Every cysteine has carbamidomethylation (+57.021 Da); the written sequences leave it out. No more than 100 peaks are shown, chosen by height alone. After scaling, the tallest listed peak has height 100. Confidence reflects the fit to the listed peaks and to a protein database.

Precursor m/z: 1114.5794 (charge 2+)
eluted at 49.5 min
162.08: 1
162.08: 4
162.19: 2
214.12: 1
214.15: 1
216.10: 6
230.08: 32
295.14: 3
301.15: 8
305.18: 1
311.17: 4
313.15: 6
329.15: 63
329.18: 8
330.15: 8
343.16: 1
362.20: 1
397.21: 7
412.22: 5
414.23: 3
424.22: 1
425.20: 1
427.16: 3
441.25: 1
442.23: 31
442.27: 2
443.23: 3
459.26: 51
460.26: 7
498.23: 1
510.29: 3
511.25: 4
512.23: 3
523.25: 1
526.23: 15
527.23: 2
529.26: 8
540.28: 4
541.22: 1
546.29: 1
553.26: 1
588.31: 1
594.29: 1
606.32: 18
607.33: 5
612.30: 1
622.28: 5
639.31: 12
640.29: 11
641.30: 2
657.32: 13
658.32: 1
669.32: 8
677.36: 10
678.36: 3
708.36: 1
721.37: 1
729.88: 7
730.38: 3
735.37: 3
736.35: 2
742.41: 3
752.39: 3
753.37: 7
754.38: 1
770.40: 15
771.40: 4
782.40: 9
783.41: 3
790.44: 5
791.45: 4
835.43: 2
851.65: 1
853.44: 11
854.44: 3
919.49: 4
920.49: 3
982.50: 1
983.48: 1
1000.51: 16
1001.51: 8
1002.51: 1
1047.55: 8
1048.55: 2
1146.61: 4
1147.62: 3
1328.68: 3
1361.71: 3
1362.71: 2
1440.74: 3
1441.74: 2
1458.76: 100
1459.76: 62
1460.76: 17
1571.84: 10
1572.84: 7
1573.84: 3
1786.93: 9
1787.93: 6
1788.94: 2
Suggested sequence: DNVISQIPSQVQELAFPGSAK (99%)
Mods: none
Theoretical neutral mass: 2227.1485 Da
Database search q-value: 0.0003
Precursor neutral mass: 2227.144 Da
Order not fixed by the main ion series: D1-N2, S9-Q10, S19-K21
Fragment matches: 305.18 y3, 362.20 y4, 459.26 y5, 606.32 y6, 677.36 y7, 790.44 y8, 919.49 y9, 1047.55 y10, 1146.61 y11, 1361.71 y13, 1458.76 y14, 729.88 y14++, 1571.84 y15, 1786.93 y17, 230.08 b2, 329.15 b3, 442.23 b4, 529.26 b5, 657.32 b6, 770.40 b7, 441.25 y5-H2O, 588.31 y6-H2O, 1440.74 y14-H2O, 721.37 y14-NH3++, 424.22 b4-H2O, 425.20 b4-NH3, 511.25 b5-H2O, 512.23 b5-NH3, 639.31 b6-H2O, 640.29 b6-NH3, 752.39 b7-H2O, 753.37 b7-NH3, 301.15 a3, 414.23 a4, 742.41 a7, 214.12 internal-NV, 216.10 internal-SQ, 295.14 internal-PSQ-H2O, 311.17 internal-ISQ-H2O, 313.15 internal-PSQ, 329.18 internal-ISQ, 412.22 internal-PSQV, 442.27 internal-ISQI, 540.28 internal-PSQVQ, 669.32 internal-PSQVQE, 330.15 b3 isotope, 443.23 b4 isotope, 460.26 y5 isotope, 607.33 y6 isotope, 641.30 b6-NH3 isotope, 658.32 b6 isotope, 678.36 y7 isotope, 730.38 y14++ isotope, 754.38 b7-NH3 isotope, 771.40 b7 isotope, 791.45 y8 isotope, 920.49 y9 isotope, 1048.55 y10 isotope, 1147.62 y11 isotope, 1362.71 y13 isotope, 1441.74 y14-H2O isotope, 1459.76 y14 isotope, 1460.76 y14 2nd isotope, 1572.84 y15 isotope, 1573.84 y15 2nd isotope, 1787.93 y17 isotope, 1788.94 y17 2nd isotope

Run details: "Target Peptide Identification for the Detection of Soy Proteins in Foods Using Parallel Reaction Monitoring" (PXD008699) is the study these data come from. The specimen is from Glycine max. The study sought target peptides for detecting soy protein in foods such as a cookie matrix using parallel reaction monitoring. Soy ingredients were extracted and digested and analysed by data-dependent discovery LC-MS/MS to find candidate peptides. Digested with trypsin. Instrument = Q Exactive; fragmentation = HCD.